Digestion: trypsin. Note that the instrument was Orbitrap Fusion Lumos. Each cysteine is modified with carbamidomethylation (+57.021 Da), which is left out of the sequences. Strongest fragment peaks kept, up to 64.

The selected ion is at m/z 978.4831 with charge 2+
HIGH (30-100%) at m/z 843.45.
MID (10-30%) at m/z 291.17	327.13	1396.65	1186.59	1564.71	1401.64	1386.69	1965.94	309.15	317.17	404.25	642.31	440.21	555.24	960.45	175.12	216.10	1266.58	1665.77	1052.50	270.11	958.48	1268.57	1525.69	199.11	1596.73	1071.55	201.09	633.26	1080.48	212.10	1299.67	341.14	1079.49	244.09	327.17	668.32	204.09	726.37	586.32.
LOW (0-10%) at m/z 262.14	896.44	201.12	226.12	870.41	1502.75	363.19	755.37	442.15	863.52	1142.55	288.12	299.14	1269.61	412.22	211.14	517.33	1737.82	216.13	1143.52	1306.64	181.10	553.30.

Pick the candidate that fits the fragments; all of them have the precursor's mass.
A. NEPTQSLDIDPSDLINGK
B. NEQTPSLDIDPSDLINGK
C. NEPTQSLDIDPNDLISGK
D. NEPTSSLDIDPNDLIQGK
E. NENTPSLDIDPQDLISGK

Final answer: C, NEPTQSLDIDPNDLISGK. Match counts for b and y ions: 9 for A, 8 for B, 12 for C, 2 for D and 5 for E.

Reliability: 0.99
Labelled peaks:
843.45 → y_8
291.17 → y_3
327.13 → internal DPN
1186.59 → y_11
1386.69 → y_13
309.15 → internal PTQ-H2O
404.25 → y_4
642.31 → internal PTQSLD
440.21 → internal IDPN
216.10 → a_2
1665.77 → b_15
958.48 → y_9
1071.55 → y_10
1299.67 → y_12
341.14 → b_3
244.09 → b_2
327.17 → internal PTQ
442.15 → internal DPND
517.33 → y_5